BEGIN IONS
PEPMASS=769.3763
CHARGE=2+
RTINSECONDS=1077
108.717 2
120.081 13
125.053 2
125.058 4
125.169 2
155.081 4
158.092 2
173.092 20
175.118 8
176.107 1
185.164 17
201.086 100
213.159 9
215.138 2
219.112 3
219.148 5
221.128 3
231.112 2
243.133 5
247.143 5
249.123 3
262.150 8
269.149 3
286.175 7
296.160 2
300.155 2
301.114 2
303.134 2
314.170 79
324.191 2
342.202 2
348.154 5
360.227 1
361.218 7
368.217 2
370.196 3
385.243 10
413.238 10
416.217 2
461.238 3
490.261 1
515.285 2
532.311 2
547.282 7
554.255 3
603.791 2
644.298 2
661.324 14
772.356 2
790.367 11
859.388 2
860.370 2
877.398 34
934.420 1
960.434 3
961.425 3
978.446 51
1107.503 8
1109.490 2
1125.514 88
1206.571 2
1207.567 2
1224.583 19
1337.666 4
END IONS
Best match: AELVFTSENGEVSR (prob. 99%)
Formula: C65H104N18O25 | Calculated mass: 1536.7420 Da | Mass error: -2.6 ppm | Intensity explained: 93% | Cleavages seen: 12 of 13 | Taxon: Acetivibrio thermocellus | Neutral mass: 1536.738 Da | Order taken from the database: A1-E2
What each peak is: 120.081 imm. F, 158.092 y1-NH3, 173.092 a2, 175.118 y1, 185.164 int. LV-CO, 201.086 b2, 213.159 int. LV, 215.138 int. EL-CO, 219.148 int. VF-CO, 221.128 int. FT-CO, 231.112 int. FT-H2O, 243.133 int. EL, 247.143 int. VF, 249.123 int. FT, 262.150 y2, 286.175 a3, 296.160 b3-H2O, 301.114 int. ENG, 314.170 b3, 324.191 int. ELV-H2O, 342.202 int. ELV, 360.227 int. LVF, 361.218 y3, 385.243 a4, 413.238 b4, 490.261 y4, 547.282 y5, 554.255 y10-H2O 2+, 603.791 y11-H2O 2+, 644.298 y6-NH3, 661.324 y6, 772.356 y7-H2O, 790.367 y7, 859.388 y8-H2O, 860.370 y8-NH3, 877.398 y8, 960.434 y9-H2O, 961.425 y9-NH3, 978.446 y9, 1107.503 y10-H2O, 1125.514 y10, 1206.571 y11-H2O, 1207.567 y11-H2O isotope, 1224.583 y11, 1337.666 y12

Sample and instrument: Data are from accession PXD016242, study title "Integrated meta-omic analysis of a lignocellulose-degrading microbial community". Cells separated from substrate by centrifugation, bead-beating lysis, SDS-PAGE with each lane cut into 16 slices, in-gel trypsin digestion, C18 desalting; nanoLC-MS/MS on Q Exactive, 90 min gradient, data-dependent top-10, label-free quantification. Sample conditions: organism: SEM1b microbial consortium (Ruminiclostridium thermocellum, Coprothermobacter proteolyticus, Methanothermobacter thermautotrophicus and others); material: cells from culture; medium: spruce cellulose medium; time: 18 h. Protein digestion was performed with trypsin. Instrument: Q Exactive (fragmentation by HCD).